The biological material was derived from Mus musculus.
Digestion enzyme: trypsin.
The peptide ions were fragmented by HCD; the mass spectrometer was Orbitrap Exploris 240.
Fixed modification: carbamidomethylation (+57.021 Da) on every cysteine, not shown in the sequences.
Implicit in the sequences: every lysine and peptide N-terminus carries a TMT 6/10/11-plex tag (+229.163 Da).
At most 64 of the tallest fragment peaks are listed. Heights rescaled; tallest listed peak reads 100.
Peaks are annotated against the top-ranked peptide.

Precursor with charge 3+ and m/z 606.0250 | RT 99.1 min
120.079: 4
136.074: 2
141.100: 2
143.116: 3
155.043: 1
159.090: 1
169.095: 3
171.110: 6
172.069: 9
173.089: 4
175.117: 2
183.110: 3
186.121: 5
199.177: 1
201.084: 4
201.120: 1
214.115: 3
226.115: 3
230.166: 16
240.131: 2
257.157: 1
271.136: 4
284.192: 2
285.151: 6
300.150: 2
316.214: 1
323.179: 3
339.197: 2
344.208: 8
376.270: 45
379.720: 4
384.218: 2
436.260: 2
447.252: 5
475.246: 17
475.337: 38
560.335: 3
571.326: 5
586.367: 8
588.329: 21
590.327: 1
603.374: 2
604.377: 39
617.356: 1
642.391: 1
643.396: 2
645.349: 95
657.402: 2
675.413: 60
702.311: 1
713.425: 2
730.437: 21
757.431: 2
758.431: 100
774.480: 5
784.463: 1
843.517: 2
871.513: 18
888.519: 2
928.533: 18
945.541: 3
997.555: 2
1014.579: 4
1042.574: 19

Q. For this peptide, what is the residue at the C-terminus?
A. Lysine, written K.

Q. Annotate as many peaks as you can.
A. 376.270 -> y(1)+ +K, 475.337 -> y(2)+ +V, 604.377 -> y(3)+ +E, 675.413 -> y(4)+ +A, 774.480 -> y(5)+ +V, 888.519 -> y(6)+ +N, 945.541 -> y(7)+ +G, 344.208 -> b(1)+ +N, 475.246 -> b(2)+ +M, 588.329 -> b(3)+ +L, 645.349 -> b(4)+ +G, 758.431 -> b(5)+ +L, 871.513 -> b(6)+ +L, 928.533 -> b(7)+ +G, 1042.574 -> b(8)+ +N, 586.367 -> y(3)-H2O+, 657.402 -> y(4)-H2O+, 316.214 -> a(1)+, 447.252 -> a(2)+, 560.335 -> a(3)+, 617.356 -> a(4)+, 730.437 -> a(5)+, 843.517 -> a(6)+, 1014.579 -> a(8)+, 143.116 -> int. LG-CO, 171.110 -> int. LG, 172.069 -> int. GN, 173.089 -> int. AE-CO, 186.121 -> int. NV-CO, 201.084 -> int. AE, 214.115 -> int. NV, 271.136 -> int. GNV, 284.192 -> int. LGL, 285.151 -> int. LGN, 300.150 -> int. VAE, 384.218 -> int. LGNV, 230.166 -> tag ion

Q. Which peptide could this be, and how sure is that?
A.
1) NMLGLLGNVAEVK	high